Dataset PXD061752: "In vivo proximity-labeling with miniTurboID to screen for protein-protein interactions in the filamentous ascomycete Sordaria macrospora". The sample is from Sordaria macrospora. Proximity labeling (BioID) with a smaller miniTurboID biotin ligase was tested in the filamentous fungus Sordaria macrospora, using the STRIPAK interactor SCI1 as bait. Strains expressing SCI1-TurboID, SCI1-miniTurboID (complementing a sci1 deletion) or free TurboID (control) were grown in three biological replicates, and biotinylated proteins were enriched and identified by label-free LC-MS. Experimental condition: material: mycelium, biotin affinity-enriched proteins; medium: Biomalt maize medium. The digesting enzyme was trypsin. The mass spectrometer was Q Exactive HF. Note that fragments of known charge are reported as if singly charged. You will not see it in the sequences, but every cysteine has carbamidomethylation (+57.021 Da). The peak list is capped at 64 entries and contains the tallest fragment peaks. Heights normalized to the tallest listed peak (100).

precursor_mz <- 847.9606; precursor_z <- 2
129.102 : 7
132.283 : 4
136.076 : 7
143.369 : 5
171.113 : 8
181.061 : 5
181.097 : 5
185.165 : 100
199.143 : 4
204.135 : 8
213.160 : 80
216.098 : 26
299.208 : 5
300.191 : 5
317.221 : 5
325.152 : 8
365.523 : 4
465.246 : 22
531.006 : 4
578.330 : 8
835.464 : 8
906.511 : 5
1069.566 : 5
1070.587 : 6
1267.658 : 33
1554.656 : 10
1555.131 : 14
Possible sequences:
* LVSQPTYASGLIGGFGK: 0.99
Modified residues: none
Molecular formula: C78H123N19O23
Mass error: +1.6 ppm
Intensity explained: 80%
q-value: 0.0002
Taxon: Sordaria macrospora
Measured neutral mass: 1693.907 Da
Assigned peaks:
* 204.135 = y2
* 465.246 = y5
* 578.330 = y6
* 835.464 = y9
* 906.511 = y10
* 1069.566 = y11
* 1267.658 = y13
* 213.160 = b2
* 300.191 = b3
* 129.102 = y1-H2O
* 185.165 = a2
* 171.113 = internal GL
* 216.098 = internal SQ
* 136.076 = imm(Y)